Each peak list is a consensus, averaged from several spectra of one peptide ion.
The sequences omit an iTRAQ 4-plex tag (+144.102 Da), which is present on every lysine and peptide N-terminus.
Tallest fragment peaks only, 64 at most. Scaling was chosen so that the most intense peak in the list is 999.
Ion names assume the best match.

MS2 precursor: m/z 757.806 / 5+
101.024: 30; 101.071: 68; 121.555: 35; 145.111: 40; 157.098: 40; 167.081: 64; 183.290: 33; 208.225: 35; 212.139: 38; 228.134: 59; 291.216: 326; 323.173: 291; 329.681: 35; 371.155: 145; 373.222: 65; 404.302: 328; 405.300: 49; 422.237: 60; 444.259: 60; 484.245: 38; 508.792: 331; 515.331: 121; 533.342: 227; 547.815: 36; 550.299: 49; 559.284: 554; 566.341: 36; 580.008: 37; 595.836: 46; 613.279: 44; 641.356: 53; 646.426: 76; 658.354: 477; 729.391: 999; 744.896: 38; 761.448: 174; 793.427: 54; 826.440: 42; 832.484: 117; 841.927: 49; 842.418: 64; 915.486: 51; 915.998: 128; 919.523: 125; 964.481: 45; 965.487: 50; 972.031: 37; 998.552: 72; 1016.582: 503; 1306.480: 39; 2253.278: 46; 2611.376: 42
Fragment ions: 291.216 -> y1 +K, 404.302 -> y2 +L, 533.342 -> y3 +E, 646.426 -> y4 +L, 761.448 -> y5 +D, 832.484 -> y6 +A, 919.523 -> y7 +S, 1016.582 -> y8 +P, 508.792 -> y8^2, 373.222 -> b2 +VE, 444.259 -> b3 +A, 559.284 -> b4 +D, 658.354 -> b5 +V, 729.391 -> b6 +A, 826.440 -> b7 +P, 515.331 -> y3-H2O, 998.552 -> y8-H2O, 228.134 -> internal-QV, 323.173 -> internal-PPQ, 371.155 -> internal-PSAD, 422.237 -> internal-PPQV, 484.245 -> internal-PSADL, 550.299 -> internal-PPQVQ, 613.279 -> internal-PSADLE, 101.071 -> Imm-Q, 145.111 -> whole tag, 405.300 -> y2+i
Putative peptide: VEADVAPPQVQGDLKT(ph)PDLSVQLPSADLELK
How sure: uncertain
Other contenders: VEADVAPPQVQGDLKTPDLS(ph)VQLPSADLELK [outside chance]
Too few site-determining ions to place the modification firmly.

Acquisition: The biological source of the sample is Mus musculus. The spectra were recorded with HCD fragmentation.